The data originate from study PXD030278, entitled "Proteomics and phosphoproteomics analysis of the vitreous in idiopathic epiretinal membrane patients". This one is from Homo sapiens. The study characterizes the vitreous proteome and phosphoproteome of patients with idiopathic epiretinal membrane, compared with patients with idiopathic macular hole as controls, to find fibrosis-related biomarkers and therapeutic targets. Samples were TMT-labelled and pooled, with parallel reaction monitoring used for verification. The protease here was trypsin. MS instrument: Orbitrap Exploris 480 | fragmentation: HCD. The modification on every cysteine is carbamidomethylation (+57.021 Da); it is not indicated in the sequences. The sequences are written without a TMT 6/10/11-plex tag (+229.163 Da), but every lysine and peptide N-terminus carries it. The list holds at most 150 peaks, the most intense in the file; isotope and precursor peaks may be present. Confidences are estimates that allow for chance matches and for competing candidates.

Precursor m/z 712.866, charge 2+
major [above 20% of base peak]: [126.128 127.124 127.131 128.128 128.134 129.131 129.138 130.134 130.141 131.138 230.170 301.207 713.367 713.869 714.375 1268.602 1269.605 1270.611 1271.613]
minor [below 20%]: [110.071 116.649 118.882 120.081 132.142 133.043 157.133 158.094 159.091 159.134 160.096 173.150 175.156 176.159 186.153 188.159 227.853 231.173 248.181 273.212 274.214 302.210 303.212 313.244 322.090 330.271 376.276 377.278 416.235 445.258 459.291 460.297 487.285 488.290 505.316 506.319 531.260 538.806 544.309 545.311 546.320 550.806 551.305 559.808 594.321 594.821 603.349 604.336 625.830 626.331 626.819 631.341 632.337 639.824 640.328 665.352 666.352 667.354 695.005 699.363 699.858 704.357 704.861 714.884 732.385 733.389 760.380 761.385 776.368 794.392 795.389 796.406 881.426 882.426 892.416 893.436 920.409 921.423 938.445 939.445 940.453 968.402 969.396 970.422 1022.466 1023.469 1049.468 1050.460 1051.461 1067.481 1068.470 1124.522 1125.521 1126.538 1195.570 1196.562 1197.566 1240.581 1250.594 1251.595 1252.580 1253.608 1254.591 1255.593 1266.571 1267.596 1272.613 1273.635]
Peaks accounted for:
376.276: y1 +K
505.316: y2 +E
665.352: y3 +C
794.392: y4 +E
881.426: y5 +S
938.445: y6 +G
1124.522: y7 +W
301.207: b1 +A
487.285: b2 +W
544.309: b3 +G
631.341: b4 +S
760.380: b5 +E
920.409: b6 +C
1049.468: b7 +E
921.423: y6-NH3
273.212: a1
459.291: a2
603.349: a4
732.385: a5
892.416: a6
704.357: p-NH3++
133.043: Imm-C(cam)
159.091: Imm-W
230.170: cleaved tag
126.128: reporter
127.124: reporter
127.131: reporter
128.128: reporter
128.134: reporter
129.131: reporter
129.138: reporter
130.134: reporter
130.141: reporter
131.138: reporter
132.142: reporter isotope
231.173: cleaved tag isotope
274.214: a1 isotope
302.210: b1 isotope
303.212: b1 2nd isotope
377.278: y1 isotope
460.297: a2 isotope
488.290: b2 isotope
506.319: y2 isotope
545.311: b3 isotope
666.352: y3 isotope
667.354: y3 2nd isotope
704.861: p-NH3++ isotope
733.389: a5 isotope
Peptide call: AWGSECEK - confident, 99%
Modified residues: only the fixed ones; Theoretical neutral mass: 1423.7171 Da; Explained intensity: 56%; Cleavages seen: 7 of 7; Protein's organism: Homo sapiens; Order taken from the database: none